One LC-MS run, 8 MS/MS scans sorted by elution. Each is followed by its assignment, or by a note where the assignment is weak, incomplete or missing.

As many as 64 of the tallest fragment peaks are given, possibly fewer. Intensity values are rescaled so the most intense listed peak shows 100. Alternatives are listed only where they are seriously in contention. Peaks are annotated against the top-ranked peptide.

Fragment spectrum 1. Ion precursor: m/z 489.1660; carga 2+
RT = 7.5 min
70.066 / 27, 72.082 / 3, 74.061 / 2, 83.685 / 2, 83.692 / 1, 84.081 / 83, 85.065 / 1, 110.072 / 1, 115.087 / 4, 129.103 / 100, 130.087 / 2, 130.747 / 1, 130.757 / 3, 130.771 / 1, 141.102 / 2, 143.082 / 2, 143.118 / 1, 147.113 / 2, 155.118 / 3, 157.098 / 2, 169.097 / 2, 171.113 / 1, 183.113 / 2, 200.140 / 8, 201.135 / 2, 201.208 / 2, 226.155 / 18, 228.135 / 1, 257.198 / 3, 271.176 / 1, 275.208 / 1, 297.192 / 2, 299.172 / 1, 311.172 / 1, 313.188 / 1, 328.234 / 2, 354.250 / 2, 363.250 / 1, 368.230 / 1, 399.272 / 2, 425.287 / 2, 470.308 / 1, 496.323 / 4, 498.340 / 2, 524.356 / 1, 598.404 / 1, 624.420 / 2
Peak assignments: nothing assigned
Suggested sequence: none found

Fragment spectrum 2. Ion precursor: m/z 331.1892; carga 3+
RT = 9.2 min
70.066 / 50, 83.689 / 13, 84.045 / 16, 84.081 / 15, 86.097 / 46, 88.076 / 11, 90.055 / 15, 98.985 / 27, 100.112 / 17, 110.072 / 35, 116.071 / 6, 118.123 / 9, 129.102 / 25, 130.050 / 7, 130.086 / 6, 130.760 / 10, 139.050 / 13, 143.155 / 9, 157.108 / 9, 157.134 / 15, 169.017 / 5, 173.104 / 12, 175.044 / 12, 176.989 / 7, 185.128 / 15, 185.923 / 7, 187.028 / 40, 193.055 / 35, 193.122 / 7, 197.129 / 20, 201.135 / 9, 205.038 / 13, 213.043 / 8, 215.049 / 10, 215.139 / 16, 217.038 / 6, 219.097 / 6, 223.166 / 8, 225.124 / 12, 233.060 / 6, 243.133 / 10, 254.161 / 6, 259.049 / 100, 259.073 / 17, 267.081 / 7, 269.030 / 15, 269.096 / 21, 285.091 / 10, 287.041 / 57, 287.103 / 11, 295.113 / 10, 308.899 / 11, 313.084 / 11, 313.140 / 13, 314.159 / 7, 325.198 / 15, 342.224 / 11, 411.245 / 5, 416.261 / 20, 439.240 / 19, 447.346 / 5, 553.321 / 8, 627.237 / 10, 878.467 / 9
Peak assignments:
m/z 416.26: y3
m/z 553.32: y4
m/z 254.16: b2
m/z 325.20: b3
m/z 439.24: b4
m/z 243.13: y2-NH3
m/z 411.25: a4
m/z 70.07: immonium P
m/z 84.05: immonium Q-NH3
m/z 86.10: immonium L/I
m/z 110.07: immonium H
Suggested sequence: RPANHRQL (prob. 99%)
PTMs: none
Calculated monoisotopic mass: 990.5471 Da
Share of listed intensity explained: 23%
Bond coverage: 4 of 7
Residues the ladder does not order: R1-P2, R6-L8

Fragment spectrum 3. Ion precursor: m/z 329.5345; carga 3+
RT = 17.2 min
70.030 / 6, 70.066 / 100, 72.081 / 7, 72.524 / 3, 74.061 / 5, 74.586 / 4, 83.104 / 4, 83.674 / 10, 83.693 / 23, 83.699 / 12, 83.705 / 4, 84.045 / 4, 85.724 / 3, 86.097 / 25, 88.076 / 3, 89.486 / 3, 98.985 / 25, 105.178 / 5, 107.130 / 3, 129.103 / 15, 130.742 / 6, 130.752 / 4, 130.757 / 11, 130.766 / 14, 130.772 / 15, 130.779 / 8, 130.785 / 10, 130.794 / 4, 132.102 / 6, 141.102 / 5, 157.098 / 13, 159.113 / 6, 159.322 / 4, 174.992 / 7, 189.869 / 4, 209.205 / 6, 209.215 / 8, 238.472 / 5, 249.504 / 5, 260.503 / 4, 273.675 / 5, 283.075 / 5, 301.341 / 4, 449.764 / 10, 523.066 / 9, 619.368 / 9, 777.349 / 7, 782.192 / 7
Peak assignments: nothing assigned
Suggested sequence: unidentified

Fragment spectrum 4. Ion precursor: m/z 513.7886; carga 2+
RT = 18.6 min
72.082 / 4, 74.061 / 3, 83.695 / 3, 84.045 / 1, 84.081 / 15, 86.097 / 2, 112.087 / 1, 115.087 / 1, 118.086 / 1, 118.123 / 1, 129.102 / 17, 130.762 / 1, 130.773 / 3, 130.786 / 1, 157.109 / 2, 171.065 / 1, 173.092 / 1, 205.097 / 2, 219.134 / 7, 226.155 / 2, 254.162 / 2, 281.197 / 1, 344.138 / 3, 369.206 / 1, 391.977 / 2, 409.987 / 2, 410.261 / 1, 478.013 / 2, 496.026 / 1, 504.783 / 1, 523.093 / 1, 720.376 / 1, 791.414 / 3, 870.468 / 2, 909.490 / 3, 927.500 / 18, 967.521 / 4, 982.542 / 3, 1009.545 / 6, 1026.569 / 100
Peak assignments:
m/z 118.09: y1
m/z 219.13: y2
m/z 870.47: y8
m/z 254.16: b2
m/z 410.26: b3
m/z 369.21: b6++
m/z 909.49: b8
m/z 720.38: b6-NH3
m/z 791.41: b7-NH3
m/z 504.78: prec-H2O++
m/z 1026.57: prec
m/z 72.08: immonium V
m/z 74.06: immonium T
m/z 84.05: immonium E-H2O
m/z 112.09: immonium R-NH3
Suggested sequence: RPRPTEATV (prob. 90%)
PTMs: none
Calculated monoisotopic mass: 1025.5618 Da
Share of listed intensity explained: 58%
Bond coverage: 6 of 8
Residues the ladder does not order: P4-E6

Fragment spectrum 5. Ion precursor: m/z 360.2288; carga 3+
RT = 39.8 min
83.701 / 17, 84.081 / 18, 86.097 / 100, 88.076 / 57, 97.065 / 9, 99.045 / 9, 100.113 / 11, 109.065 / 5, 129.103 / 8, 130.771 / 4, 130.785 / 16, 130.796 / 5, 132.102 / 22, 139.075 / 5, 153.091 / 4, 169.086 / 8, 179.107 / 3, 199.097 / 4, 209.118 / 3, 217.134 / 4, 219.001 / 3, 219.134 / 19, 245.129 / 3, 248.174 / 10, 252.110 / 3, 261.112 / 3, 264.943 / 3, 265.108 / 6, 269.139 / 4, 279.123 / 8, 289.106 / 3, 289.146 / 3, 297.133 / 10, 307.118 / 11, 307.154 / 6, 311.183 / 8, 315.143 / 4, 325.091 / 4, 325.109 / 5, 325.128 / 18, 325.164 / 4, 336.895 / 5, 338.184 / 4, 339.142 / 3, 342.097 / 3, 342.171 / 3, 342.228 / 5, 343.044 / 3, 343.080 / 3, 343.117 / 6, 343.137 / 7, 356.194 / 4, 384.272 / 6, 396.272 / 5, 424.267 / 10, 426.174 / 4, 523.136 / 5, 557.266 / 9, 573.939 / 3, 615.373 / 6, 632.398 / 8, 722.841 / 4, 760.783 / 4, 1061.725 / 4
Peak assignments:
m/z 132.10: y1
m/z 248.17: b4++
m/z 632.40: b5
m/z 615.37: b5-NH3
m/z 84.08: immonium K-NH3
m/z 86.10: immonium L/I
Suggested sequence: KIRPHITTL (prob. 85%)
PTMs: none
Calculated monoisotopic mass: 1077.6659 Da
Share of listed intensity explained: 29%
Bond coverage: 3 of 8
Residues the ladder does not order: K1-P4, I6-T8
Likely co-fragmented peptide: GPRLVSNHSL (3+), giving y2 219.13, b3 311.18, y3 356.19, b4 424.27, y5 557.27

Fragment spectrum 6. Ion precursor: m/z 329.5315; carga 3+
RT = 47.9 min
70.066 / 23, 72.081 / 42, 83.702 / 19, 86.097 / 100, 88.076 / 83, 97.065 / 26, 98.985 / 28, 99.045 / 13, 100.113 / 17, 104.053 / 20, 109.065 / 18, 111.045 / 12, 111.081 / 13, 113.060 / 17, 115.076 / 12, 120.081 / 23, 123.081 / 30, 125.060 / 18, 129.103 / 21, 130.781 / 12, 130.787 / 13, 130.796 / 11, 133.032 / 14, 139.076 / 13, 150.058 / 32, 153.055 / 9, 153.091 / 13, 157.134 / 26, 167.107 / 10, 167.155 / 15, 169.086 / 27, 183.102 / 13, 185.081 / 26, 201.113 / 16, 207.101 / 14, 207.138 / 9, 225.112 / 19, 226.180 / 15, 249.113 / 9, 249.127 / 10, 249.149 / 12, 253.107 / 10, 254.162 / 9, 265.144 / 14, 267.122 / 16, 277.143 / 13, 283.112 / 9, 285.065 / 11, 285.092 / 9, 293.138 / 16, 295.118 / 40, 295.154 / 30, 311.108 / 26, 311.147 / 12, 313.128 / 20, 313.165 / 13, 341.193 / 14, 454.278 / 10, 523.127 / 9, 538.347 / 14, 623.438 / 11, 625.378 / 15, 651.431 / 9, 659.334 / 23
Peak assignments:
m/z 150.06: y1
m/z 249.13: y2
m/z 341.19: b3
m/z 625.38: b6
m/z 538.35: int. PRVGK
m/z 651.43: int. PRVGKI
m/z 70.07: immonium P
m/z 72.08: immonium V
m/z 86.10: immonium L/I
m/z 104.05: immonium M
Suggested sequence: SPRVGKIVM (prob. 99%)
PTMs: none
Calculated monoisotopic mass: 985.5743 Da
Share of listed intensity explained: 23%
Bond coverage: 4 of 8
Residues the ladder does not order: S1-R3, V4-K6

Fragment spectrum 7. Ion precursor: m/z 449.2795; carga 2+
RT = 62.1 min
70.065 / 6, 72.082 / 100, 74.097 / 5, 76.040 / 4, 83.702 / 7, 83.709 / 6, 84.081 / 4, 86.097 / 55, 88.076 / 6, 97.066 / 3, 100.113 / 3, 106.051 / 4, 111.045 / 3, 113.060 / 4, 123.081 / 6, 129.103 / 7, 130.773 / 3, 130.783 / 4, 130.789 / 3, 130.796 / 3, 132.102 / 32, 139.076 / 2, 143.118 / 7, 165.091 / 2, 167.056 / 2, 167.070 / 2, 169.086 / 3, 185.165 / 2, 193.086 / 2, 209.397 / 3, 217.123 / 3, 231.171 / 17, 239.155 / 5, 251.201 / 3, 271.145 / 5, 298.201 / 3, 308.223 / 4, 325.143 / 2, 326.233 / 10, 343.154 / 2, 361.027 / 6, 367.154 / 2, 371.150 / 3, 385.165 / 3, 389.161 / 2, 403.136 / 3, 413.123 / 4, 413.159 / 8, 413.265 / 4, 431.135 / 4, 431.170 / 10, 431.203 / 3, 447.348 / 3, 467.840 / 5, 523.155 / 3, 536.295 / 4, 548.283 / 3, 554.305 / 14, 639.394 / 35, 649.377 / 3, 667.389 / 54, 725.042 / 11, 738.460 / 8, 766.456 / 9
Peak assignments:
m/z 132.10: y1
m/z 231.17: y2
m/z 554.31: b6
m/z 667.39: b7
m/z 766.46: b8
m/z 536.30: b6-H2O
m/z 649.38: b7-H2O
m/z 639.39: a7
m/z 738.46: a8
m/z 70.07: immonium P
m/z 72.08: immonium V
m/z 86.10: immonium L/I
Suggested sequence: APRAASIVL (prob. 90%)
PTMs: none
Calculated monoisotopic mass: 896.5444 Da
Share of listed intensity explained: 61%
Bond coverage: 3 of 8
Residues the ladder does not order: A1-S6

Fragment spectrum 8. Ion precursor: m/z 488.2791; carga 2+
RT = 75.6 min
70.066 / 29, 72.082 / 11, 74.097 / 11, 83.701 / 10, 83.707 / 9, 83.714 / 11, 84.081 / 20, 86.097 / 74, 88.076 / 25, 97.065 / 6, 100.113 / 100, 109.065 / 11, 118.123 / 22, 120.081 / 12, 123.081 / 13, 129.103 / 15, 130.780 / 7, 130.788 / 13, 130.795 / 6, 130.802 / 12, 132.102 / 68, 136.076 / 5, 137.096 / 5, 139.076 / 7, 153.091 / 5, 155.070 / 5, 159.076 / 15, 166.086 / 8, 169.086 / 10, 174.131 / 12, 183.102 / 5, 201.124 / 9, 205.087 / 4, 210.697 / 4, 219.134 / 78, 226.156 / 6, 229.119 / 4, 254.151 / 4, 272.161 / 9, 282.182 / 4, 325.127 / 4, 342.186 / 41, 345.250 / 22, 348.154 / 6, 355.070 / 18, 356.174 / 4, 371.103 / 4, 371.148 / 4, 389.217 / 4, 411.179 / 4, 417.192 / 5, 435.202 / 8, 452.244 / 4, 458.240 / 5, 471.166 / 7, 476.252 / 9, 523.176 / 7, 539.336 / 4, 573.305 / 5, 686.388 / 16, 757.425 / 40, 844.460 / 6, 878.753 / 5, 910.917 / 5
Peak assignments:
m/z 132.10: y1
m/z 219.13: y2
m/z 226.16: b2
m/z 389.22: b3
m/z 476.25: b4
m/z 573.31: b5
m/z 686.39: b6
m/z 757.43: b7
m/z 844.46: b8
m/z 201.12: y2-H2O
m/z 272.16: y3-H2O
m/z 458.24: b4-H2O
m/z 282.18: int. PLA
m/z 348.15: int. PYS
m/z 70.07: immonium P
m/z 84.08: immonium K-NH3
m/z 86.10: immonium L/I
m/z 136.08: immonium Y
Suggested sequence: KPYSPLASL (prob. 99%)
PTMs: none
Calculated monoisotopic mass: 974.5437 Da
Share of listed intensity explained: 43%
Bond coverage: 7 of 8
Residues the ladder does not order: K1-P2

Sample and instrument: Material from Homo sapiens was analysed. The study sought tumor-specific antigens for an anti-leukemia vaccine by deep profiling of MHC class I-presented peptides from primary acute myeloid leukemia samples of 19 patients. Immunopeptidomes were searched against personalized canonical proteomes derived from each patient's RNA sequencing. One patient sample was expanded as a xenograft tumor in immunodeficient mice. Conditions of this sample: material: leukemic blasts; clinical group: acute myeloid leukemia; extract: MHC class I peptides. Note that the peptides were measured with no protease digestion. Data acquired on Q Exactive HF.